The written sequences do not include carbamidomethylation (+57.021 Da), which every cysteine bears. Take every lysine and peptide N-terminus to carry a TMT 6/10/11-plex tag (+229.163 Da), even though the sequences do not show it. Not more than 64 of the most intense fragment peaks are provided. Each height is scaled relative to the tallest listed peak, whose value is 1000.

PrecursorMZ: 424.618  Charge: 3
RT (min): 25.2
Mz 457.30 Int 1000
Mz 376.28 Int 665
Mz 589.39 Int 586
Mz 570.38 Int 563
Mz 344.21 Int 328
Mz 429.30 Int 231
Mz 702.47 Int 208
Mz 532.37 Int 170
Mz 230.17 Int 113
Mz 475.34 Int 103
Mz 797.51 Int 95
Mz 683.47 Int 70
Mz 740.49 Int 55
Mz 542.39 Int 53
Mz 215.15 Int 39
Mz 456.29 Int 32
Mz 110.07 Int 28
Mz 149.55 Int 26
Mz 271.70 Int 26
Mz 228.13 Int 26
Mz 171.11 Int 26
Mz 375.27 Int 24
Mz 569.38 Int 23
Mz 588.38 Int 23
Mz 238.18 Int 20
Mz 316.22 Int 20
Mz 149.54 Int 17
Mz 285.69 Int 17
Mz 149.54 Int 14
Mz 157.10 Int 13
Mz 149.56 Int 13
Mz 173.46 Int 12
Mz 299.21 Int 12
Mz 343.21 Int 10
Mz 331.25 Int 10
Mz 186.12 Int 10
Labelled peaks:
- y(1), 376.28
- y(2), 475.34
- y(2)++, 238.18
- y(3), 532.37
- y(4), 589.39
- y(5), 702.47
- b(1), 344.21
- b(2), 457.30
- b(3), 570.38
- b(4), 683.47
- b(5), 740.49
- b(6), 797.51
- a(1), 316.22
- a(2), 429.30
- a(3), 542.39
- internal GV, 157.10
- internal LG, 171.11
- internal LGG, 228.13
- cleaved tag, 230.17
Sequence: NIILGGVK
Confidence: near certain
Competing matches: -
Chemical formula: C53[13C]8H108N12[15N]2O14
Matched intensity: 93%
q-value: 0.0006
Order taken from the database: none

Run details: The sample material stems from Homo sapiens. Recorded for this sample: material: sperm from semen; clinical group: normal. The sample was digested using trypsin. How were the spectra acquired? On Orbitrap Fusion, using HCD.